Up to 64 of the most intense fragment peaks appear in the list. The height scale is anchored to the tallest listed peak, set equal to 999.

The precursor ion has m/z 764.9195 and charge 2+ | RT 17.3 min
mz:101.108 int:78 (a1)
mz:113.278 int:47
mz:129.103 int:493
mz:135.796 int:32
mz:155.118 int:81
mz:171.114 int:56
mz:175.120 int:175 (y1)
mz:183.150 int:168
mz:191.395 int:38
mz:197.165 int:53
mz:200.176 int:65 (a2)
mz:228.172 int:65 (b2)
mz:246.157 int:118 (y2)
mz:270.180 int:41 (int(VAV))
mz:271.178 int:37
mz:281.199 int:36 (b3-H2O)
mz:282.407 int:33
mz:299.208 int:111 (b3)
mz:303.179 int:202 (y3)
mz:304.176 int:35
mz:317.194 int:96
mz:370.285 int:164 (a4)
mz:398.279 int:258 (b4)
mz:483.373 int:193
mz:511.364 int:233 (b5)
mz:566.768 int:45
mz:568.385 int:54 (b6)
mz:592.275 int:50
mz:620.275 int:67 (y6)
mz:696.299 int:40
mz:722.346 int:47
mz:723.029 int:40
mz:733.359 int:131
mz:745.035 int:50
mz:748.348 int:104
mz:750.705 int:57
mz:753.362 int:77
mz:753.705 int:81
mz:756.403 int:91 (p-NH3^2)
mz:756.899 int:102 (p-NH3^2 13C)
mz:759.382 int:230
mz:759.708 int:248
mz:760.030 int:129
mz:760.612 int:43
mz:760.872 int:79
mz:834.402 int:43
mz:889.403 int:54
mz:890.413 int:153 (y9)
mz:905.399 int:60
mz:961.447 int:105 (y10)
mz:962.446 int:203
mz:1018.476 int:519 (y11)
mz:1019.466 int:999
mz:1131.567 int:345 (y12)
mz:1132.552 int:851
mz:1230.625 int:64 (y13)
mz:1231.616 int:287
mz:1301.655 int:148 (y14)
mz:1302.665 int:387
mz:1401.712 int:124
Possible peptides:
* KVAVLGAGNVAMDGAR - very strong, 99%
Backbone bonds with an ion: 10 of 15
Source protein: Ferredoxin-NADP+ reductase (DEACI_2509, A0A8S0VXP4)
Measured neutral mass: 1527.824 Da
Residues whose order the peaks leave open: K1-V2, G8-V10, A11-D13

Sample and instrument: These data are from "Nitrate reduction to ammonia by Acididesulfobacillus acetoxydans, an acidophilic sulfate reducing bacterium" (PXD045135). Sample species: Acididesulfobacillus acetoxydans. The sample: strain: DSM 29876; material: cells; medium: anoxic basal medium with glycerol and yeast extract; time: mid-exponential phase; treatment: sulfate as electron acceptor (20 mM sulfate). The enzyme used for digestion was trypsin. Fragment spectra were generated by HCD and measured on Orbitrap Exploris 480.